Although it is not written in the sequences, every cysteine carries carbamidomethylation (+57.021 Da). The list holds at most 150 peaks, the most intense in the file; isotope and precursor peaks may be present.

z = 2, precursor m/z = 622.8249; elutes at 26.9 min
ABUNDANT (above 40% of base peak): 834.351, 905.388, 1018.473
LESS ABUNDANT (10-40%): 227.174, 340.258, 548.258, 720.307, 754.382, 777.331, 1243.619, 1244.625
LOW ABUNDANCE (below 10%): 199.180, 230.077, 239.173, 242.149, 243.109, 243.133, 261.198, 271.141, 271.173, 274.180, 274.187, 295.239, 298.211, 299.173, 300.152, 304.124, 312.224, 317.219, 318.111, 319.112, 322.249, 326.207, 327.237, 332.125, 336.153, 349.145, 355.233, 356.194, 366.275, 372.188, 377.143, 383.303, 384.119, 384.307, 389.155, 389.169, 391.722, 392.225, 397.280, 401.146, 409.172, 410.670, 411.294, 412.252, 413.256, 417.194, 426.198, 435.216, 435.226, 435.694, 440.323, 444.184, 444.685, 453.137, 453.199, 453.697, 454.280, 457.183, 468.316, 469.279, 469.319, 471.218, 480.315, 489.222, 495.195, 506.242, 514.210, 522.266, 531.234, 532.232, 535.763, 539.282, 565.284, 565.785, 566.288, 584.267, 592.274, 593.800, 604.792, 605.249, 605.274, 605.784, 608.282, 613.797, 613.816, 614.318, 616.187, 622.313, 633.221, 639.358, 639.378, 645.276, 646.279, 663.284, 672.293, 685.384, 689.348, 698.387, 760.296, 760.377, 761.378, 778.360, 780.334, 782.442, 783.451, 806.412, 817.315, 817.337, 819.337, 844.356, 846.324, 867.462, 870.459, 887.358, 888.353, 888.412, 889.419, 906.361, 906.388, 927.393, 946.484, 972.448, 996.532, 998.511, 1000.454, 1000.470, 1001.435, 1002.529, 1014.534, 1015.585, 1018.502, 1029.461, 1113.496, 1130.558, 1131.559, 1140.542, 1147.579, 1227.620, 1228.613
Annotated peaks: 274.187 [y2], 548.258 [y4], 663.284 [y5], 720.307 [y6], 777.331 [y7], 389.169 [y7^2], 834.351 [y8], 905.388 [y9], 453.199 [y9^2], 1018.473 [y10], 1131.559 [y11], 227.174 [b2], 340.258 [b3], 411.294 [b4], 468.316 [b5], 417.194 [y3-NH3], 531.234 [y4-NH3], 645.276 [y5-H2O], 760.296 [y7-NH3], 817.315 [y8-NH3], 409.172 [y8-NH3^2], 444.685 [y9-NH3^2], 1000.470 [y10-H2O], 1001.435 [y10-NH3], 322.249 [b3-H2O], 199.180 [a2], 383.303 [a4], 440.323 [a5], 613.816 [prec-H2O^2], 614.318 [prec-NH3^2], 230.077 [int. DN], 242.149 [int. IAG], 243.109 [int. AGGG], 298.211 [int. LIA], 299.173 [int. IAGG], 355.233 [int. LIAG], 384.307 [a4 isotope], 532.232 [y4-NH3 isotope], 646.279 [y5-H2O isotope], 906.388 [y9 isotope]
Peptide matches:
- LLIAGGGDNCVR 99%
PTMs: only the fixed ones; Monoisotopic mass: 1243.6343 Da; Precursor error: +0.8 ppm; Share of listed intensity explained: 69%; Bond coverage: 9 of 11; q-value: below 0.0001; Observed mass: 1243.635 Da
Probably mixed in: IEGYPAEQIPK [z=2] - 243.133 [b2], 300.152 [b3], 685.384 [y6], 782.442 [y7], 888.412 [b8], 1002.529 [y9]

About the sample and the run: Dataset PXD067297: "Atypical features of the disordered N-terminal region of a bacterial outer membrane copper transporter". Sample species: Caulobacter vibrioides NA1000. Sample conditions: strain: NA1000; medium: PYE. Protease for the digest: trypsin. These spectra were measured on timsTOF Pro.